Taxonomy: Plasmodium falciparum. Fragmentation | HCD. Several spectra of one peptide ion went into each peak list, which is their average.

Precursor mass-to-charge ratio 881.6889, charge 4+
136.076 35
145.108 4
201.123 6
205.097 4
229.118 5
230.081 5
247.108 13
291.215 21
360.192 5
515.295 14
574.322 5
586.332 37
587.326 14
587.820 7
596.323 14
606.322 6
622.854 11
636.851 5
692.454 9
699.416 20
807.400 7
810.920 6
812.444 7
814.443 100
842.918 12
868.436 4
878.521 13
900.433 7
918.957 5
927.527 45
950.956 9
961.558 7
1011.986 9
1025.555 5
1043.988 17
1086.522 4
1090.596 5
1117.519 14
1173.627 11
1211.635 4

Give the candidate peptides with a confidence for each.
(+144.10)-LQEALDLYTVFGETDAC(+57.02)ELWM(+15.99)GEK(+144.10)EK(+144.10)
Assignment confidence: 95%
Other candidates: (+144.10)-LQEALDLYTVFGETDAC(+57.02)ELW(+15.99)MGEK(+144.10)EK(+144.10) 5%
Too few site-determining ions to place the modification firmly.

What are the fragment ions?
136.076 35 imm Y
145.108 4 tag ion
201.123 6 internal TV
205.097 4 internal FG
229.118 5 internal LD
230.081 5 unassigned
247.108 13 unassigned
291.215 21 y(1)
360.192 5 unassigned
515.295 14 b(3)
574.322 5 y(7)-CH4SO++
586.332 37 b(4)
587.326 14 b(4) isotope
587.820 7 unassigned
596.323 14 unassigned
606.322 6 y(7)++
622.854 11 unassigned
636.851 5 unassigned
692.454 9 y(3)
699.416 20 b(5)
807.400 7 y(10)++
810.920 6 y(11)-CH4SO++
812.444 7 unassigned
814.443 100 b(6)
842.918 12 y(11)++
868.436 4 y(12)-CH4SO++
878.521 13 y(5)
900.433 7 y(12)++
918.957 5 y(13)-CH4SO++
927.527 45 b(7)
950.956 9 y(13)++
961.558 7 y(6)-CH4SO
1011.986 9 y(15)-CH4SO++
1025.555 5 y(6)
1043.988 17 y(15)++
1086.522 4 unassigned
1090.596 5 b(8)
1117.519 14 y(16)++
1173.627 11 b(9)-H2O
1211.635 4 y(7)

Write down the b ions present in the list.
b3, b4, b5, b6, b7 and b8.